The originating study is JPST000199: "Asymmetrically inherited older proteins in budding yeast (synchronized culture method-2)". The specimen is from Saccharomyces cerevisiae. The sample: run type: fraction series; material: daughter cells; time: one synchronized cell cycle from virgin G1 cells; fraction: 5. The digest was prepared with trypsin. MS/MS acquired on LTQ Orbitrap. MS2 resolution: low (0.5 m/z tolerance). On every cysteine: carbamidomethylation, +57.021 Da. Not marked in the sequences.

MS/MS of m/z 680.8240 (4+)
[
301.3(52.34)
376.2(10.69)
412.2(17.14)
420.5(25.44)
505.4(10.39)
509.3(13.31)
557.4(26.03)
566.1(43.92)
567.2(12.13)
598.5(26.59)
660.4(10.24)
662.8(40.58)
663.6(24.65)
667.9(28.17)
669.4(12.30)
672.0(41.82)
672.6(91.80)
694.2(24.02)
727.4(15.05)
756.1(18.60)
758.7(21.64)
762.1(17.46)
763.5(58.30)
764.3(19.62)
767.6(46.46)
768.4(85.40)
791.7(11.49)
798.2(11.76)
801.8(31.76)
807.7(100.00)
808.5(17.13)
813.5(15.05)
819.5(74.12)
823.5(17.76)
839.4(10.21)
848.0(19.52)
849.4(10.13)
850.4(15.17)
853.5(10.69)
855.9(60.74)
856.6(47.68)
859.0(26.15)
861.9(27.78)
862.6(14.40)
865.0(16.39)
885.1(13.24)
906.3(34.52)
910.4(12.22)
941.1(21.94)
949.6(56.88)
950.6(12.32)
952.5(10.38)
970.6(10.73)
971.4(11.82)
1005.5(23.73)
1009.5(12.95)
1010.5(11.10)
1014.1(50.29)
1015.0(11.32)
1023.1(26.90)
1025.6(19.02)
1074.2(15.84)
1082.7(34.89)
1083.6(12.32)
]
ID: HQNEGQSEDNK[+6.0201]EEWGEFLHLPGK[+6.0201]
Confidence: 0.99
Modifications: a heavy SILAC label on K11 and a heavy SILAC label on K23; Formula: C105[13C]12H170N34O41; Source protein: Vacuolar protein sorting-associated protein 1 (VPS1, P21576); Position in protein: 109-131; Taxon: Saccharomyces cerevisiae; Precursor neutral mass: 2719.267 Da; Order not fixed by the main ion series: H1-Q2, N3-E4, G5-Q6, D9-N10, K11-E16, F17-L18, L20-K23
Peak annotations:
- 819.5: y21+++
- 1014.1: y17++
- 566.1: b5+ or y14+++
- 1082.7: b18++
- 906.3: y15++
- 557.4: y5+
- 420.5: y4+
- 694.2: b6+
- 509.3: b4+
- 910.4: b8+
- 791.7: y13++
- 970.6: y16++
- 952.5: b16++